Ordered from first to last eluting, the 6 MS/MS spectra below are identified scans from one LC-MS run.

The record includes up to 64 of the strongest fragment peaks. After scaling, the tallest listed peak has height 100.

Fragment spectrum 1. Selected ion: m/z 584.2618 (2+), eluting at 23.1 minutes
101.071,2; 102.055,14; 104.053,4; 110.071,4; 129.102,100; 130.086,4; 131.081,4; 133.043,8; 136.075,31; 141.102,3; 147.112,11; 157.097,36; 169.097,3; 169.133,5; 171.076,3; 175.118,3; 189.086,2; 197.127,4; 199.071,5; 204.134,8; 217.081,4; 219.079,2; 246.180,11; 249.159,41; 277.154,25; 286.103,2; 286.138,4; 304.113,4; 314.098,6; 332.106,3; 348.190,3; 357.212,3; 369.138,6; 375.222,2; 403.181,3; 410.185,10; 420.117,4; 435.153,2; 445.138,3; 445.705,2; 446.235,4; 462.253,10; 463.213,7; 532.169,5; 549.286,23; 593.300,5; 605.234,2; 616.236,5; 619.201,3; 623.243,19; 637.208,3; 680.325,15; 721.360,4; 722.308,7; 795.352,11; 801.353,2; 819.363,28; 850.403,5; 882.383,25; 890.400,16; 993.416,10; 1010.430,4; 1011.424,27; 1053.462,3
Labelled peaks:
147.112: y1
246.180: y2
375.222: y3
462.253: y4
549.286: y5
680.325: y6
795.352: y7
882.383: y8
1011.424: y9
157.097: b2
286.138: b3
130.086: y1-NH3
357.212: y3-H2O
993.416: y9-H2O
129.102: a2
189.086: internal ES-CO
199.071: internal ES-H2O
217.081: internal ES
219.079: internal MS
286.103: internal SSE-H2O
304.113: internal SSE
314.098: internal ESD-H2O
332.106: internal ESD
403.181: internal SSEV
435.153: internal MSSE
102.055: immonium E
104.053: immonium M
Top candidate: GVESDMSSEVK
Match confidence: high

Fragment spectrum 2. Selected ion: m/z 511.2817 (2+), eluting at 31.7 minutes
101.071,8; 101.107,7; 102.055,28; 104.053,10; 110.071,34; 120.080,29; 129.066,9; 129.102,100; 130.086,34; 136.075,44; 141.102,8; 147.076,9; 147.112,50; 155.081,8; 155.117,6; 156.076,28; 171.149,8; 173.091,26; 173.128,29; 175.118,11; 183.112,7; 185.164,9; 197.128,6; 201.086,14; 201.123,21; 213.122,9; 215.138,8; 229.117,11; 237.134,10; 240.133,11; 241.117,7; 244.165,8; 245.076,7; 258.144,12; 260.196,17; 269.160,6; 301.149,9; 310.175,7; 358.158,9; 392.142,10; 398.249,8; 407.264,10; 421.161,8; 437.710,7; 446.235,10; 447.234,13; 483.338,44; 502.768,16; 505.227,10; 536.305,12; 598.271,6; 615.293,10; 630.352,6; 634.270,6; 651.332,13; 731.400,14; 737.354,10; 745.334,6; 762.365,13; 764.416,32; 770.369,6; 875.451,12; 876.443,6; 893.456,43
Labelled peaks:
147.112: y1
260.196: y2
407.264: y3
536.305: y4
651.332: y5
764.416: y6
893.456: y7
447.234: y7(2+)
258.144: b2
615.293: b5
762.365: b6
875.451: b7
129.102: y1-H2O
130.086: y1-NH3
240.133: b2-H2O
241.117: b2-NH3
598.271: b5-NH3
745.334: b6-NH3
101.107: a1
502.768: parent-NH3(2+)
358.158: internal ELD
392.142: internal DEF
505.227: internal LDEF
102.055: immonium E
120.080: immonium F
Top candidate: KELDEFLK
Match confidence: high

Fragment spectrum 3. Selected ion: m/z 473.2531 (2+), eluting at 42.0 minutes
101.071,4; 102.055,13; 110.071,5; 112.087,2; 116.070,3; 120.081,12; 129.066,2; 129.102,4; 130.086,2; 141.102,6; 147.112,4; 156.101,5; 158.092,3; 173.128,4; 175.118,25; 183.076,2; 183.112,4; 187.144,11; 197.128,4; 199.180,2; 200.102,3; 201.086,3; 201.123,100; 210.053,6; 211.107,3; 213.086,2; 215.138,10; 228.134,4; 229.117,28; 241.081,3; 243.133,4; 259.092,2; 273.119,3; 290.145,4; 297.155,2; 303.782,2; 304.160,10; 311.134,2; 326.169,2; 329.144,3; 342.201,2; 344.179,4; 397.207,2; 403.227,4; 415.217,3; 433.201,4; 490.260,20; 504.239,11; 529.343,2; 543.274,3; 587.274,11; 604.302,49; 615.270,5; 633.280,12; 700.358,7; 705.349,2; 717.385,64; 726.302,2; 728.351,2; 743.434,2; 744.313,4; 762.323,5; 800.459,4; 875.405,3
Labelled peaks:
175.118: y1
290.145: y2
403.227: y3
490.260: y4
604.302: y5
717.385: y6
229.117: b2
342.201: b3
543.274: b5
158.092: y1-NH3
273.119: y2-NH3
587.274: y5-NH3
700.358: y6-NH3
211.107: b2-H2O
201.123: a2
228.134: internal LN
112.087: immonium R-NH3
Top candidate: DILNSIDR
Match confidence: high

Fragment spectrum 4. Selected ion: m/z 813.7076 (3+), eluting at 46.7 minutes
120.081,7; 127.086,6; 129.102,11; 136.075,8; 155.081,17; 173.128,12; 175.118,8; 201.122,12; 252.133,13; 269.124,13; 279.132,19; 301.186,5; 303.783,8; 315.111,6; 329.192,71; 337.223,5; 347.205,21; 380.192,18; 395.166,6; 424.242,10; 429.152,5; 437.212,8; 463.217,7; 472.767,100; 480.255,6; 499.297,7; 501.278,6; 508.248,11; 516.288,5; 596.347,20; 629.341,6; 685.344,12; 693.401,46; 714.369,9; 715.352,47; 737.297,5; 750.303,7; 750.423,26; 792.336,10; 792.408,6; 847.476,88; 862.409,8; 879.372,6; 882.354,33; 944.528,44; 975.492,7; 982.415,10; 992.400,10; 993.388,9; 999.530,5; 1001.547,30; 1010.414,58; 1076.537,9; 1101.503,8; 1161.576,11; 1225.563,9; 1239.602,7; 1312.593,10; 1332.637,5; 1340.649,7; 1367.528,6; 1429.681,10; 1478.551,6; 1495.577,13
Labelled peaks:
175.118: y1
329.192: y3
499.297: y5
596.347: y6
693.401: y7
347.205: y7(2+)
750.423: y8
847.476: y9
424.242: y9(2+)
944.528: y10
472.767: y10(2+)
1001.547: y11
501.278: y11(2+)
1161.576: y12
1332.637: y14
1429.681: y15
715.352: y15(2+)
380.192: b5
508.248: b6
879.372: b10
1010.414: b11
1495.577: b16
992.400: b11-H2O
993.388: b11-NH3
1478.551: b16-NH3
480.255: a6
982.415: a11
127.086: internal PG-CO
155.081: internal PG
252.133: internal PGP
269.124: internal PGN
315.111: internal GPC[+57.0215]
429.152: internal PGNC[+57.0215]
437.212: internal PGPQG
Top candidate: GAPGPQGPC[+57.0215]GMPGNC[+57.0215]GPPGPPGLPGR
Match confidence: high

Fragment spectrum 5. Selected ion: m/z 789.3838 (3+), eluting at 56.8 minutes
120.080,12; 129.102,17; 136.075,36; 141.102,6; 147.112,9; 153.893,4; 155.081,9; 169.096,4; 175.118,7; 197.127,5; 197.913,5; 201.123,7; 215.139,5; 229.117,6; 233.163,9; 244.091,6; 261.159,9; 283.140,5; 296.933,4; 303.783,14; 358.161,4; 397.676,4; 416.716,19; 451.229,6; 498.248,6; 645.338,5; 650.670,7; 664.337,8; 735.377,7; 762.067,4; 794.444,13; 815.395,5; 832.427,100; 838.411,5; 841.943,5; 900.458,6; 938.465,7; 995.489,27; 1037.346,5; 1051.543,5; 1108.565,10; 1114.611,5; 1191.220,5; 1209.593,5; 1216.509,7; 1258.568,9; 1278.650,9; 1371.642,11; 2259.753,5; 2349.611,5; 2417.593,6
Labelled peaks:
175.118: y1
451.229: y3
664.337: y5
735.377: y6
832.427: y7
416.716: y7(2+)
995.489: y8
498.248: y8(2+)
1108.565: y9
900.458: b9
1258.568: b12
1371.642: b13
815.395: y7-NH3
141.102: internal PA-CO
169.096: internal PA
283.140: internal PAN
358.161: internal DEL
120.080: immonium F
136.075: immonium Y
Top candidate: KTPSGMANLNDELYPANVFER
Match confidence: fairly high

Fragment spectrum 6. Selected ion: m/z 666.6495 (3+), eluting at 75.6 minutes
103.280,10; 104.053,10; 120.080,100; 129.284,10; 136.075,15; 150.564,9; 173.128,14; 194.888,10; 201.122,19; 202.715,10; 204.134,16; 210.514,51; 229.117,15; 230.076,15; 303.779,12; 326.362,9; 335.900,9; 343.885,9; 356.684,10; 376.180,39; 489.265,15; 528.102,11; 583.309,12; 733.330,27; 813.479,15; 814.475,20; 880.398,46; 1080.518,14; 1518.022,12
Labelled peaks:
204.134: y2
376.180: y4
489.265: y5
733.330: y7
880.398: y8
1080.518: y10
229.117: b2
201.122: a2
230.076: internal ND
120.080: immonium F
Top candidate: LDEINDAFSLFDEIGDGK
Match confidence: fairly high

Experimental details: The sample under study is from Actinia fragacea. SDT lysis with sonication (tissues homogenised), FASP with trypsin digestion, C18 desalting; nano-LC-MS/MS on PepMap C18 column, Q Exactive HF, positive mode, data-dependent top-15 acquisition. Recorded for this sample: extract: SDT buffer protein extract, trypsin digest. Digestion of the proteins employed trypsin. The mass spectrometer used was Q Exactive HF, with HCD as the fragmentation method.